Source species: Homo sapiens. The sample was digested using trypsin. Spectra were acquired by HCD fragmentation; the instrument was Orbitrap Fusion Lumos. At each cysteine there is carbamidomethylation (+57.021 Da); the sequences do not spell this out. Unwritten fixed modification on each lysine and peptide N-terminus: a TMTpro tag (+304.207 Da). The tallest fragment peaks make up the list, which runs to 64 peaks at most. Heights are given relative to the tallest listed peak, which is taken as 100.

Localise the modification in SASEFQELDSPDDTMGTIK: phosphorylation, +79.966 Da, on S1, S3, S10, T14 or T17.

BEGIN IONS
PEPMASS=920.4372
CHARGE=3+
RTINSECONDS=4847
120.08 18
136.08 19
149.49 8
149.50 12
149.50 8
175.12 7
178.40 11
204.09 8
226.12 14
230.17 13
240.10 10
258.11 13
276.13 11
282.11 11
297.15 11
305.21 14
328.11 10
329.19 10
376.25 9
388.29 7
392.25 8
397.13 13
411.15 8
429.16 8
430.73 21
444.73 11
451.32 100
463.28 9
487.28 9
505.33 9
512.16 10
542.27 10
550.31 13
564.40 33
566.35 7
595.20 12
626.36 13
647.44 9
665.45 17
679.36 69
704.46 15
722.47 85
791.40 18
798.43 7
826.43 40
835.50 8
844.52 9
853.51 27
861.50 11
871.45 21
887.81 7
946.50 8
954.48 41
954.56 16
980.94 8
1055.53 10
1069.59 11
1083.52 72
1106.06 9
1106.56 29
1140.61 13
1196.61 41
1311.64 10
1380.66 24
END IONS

Modification site S10, peptide SASEFQELDS(ph)PDDTMGTIK. Placement on S10 fits y6 at 954.56 and y7 at 1069.59; placement on T14 does not. b4 at 679.36, b7 at 1083.52 and b8 at 1196.61 will fit S10 but will not fit S3. For y3 at 665.45, y4 at 722.47 and y5 at 853.51, S10 gives a match and placement on T17 gives none.

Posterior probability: 99%
Matched peaks: 451.32 y1, 564.40 y2, 665.45 y3, 722.47 y4, 853.51 y5, 954.56 y6, 1069.59 y7, 392.25 b1, 463.28 b2, 550.31 b3, 679.36 b4, 826.43 b5, 954.48 b6, 1083.52 b7, 1196.61 b8, 1311.64 b9, 647.44 y3-18, 704.46 y4-18, 835.50 y5-18, 1380.66 b10-98, 798.43 a5, 1055.53 a7, 240.10 int QE-18, 258.11 int QE, 276.13 int FQ, 328.11 int PDD, 429.16 int PDDT, 120.08 Imm-F, 305.21 cleaved tag